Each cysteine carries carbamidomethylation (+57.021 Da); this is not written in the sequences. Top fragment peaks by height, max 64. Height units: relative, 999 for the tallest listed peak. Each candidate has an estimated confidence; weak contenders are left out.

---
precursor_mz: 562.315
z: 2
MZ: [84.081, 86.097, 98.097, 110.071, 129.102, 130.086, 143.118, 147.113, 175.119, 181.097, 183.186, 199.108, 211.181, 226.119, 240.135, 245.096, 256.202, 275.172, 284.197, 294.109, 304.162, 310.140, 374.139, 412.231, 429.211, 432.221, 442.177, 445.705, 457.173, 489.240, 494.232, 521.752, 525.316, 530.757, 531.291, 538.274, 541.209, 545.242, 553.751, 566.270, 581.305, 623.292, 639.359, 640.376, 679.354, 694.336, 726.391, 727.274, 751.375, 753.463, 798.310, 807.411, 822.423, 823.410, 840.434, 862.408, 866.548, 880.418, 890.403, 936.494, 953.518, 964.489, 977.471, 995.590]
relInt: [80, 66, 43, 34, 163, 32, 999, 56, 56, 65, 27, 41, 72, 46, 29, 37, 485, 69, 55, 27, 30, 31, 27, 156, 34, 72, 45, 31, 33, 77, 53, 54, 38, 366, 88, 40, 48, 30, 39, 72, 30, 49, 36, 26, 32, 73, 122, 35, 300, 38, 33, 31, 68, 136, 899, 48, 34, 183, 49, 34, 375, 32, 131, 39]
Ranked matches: no confident match

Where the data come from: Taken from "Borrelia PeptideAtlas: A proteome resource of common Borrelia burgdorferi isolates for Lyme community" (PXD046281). The sample was prepared from Borreliella burgdorferi. Sample conditions: run type: fraction series; strain: B31-5A4; extract: total proteome, high pH reversed-phase fractionation; fraction: fraction 7.